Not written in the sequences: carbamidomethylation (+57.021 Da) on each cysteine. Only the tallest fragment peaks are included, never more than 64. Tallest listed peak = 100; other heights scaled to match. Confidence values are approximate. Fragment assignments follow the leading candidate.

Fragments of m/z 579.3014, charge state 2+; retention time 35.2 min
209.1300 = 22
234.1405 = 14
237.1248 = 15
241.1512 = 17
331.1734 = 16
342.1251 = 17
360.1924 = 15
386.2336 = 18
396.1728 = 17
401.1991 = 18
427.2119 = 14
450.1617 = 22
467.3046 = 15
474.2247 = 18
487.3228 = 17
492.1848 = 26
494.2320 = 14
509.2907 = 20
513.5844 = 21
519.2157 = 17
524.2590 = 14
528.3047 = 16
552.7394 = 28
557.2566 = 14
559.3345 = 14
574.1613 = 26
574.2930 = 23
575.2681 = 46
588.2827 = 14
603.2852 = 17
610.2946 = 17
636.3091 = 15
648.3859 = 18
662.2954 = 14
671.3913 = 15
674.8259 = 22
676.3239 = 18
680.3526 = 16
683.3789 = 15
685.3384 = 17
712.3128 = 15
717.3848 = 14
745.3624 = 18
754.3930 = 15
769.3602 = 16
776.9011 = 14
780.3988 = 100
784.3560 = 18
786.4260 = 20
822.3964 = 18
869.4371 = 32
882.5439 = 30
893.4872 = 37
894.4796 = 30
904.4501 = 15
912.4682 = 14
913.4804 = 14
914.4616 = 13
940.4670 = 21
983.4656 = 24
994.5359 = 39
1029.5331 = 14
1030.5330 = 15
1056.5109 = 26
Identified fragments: 360.19 [y3]; 780.40 [y7]; 893.49 [y8]; 994.54 [y9]; 983.47 [b9]; 610.29 [b5-H2O]; 237.12 [a2]
Candidate peptides:
  YTISYVAGQR: 98%
Modified residues: none; Elemental formula: C52H80N14O16; Calculated monoisotopic mass: 1156.5877 Da; Precursor mass error: +0.5 ppm; Share of listed intensity explained: 19%; Bond coverage: 5 of 9; Measured neutral mass: 1156.588 Da; Residues the ladder does not order: S4-A7, G8-Q9

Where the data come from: Proteins were proteolysed with trypsin. The experiment used timsTOF Pro as its mass spectrometer.